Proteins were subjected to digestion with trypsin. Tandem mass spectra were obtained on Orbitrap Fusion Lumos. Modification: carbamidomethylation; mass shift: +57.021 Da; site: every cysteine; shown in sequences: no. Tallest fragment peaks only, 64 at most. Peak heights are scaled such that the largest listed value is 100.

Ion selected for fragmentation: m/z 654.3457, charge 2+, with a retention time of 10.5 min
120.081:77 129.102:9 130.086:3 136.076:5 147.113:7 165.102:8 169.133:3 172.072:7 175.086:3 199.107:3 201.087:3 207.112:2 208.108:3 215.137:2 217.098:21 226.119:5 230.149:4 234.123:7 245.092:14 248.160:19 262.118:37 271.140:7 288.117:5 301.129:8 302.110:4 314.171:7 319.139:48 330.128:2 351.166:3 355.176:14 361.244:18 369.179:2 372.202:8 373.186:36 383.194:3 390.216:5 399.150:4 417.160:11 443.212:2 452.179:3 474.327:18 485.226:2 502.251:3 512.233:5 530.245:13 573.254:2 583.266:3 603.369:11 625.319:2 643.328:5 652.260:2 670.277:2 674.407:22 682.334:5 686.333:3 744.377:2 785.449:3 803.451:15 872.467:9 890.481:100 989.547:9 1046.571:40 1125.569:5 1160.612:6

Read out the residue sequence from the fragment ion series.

Precursor: m/z 654.3457; charge: 2+; neutral mass: 1306.677 Da.

Take water plus a proton (19.018) as the start and read the y series from the C-terminus:
y1 147.113: +128.095 = K
y2 248.160: +101.047 = T
y3 361.244: +113.084 = L/I
y4 474.327: +113.083 = L/I
y5 603.369: +129.042 = E
y6 674.407: +71.038 = A
y7 803.451: +129.044 = E
y8 890.481: +87.030 = S
y9 989.547: +99.066 = V
y10 1046.571: +57.024 = G
y11 1160.612: +114.041 = N
MH+ - last y ion: 147.07 = F

We read the b series from the N-terminus, starting from a proton (1.007):
b2 262.118: +261.111 = maybe F + N; order not shown
b3 319.139: +57.021 = G

The peptide in the match is FNGVSEAELLTK, at 1306.677 Da by calculation. These steps cannot tell L from I.

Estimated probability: 99%
Assignments:
m/z 890.48: y8
m/z 120.08: F immonium
m/z 319.14: b3
m/z 1046.57: y10
m/z 262.12: b2
m/z 674.41: y6
m/z 248.16: y2
m/z 361.24: y3
m/z 474.33: y4
m/z 803.45: y7
m/z 245.09: b2-NH3
m/z 417.16: int SEAE
m/z 603.37: y5
m/z 989.55: y9
m/z 129.10: y1-H2O
m/z 872.47: y8-H2O
m/z 301.13: b3-H2O
m/z 172.07: int NG
m/z 314.17: int AEL
m/z 147.11: y1
m/z 234.12: a2
m/z 271.14: int NGV
m/z 1160.61: y11
m/z 288.12: int SEA
m/z 302.11: b3-NH3
m/z 230.15: y2-H2O
m/z 201.09: int EA
m/z 130.09: y1-NH3
m/z 443.21: int EAEL
m/z 215.14: int LT
m/z 330.13: int EAE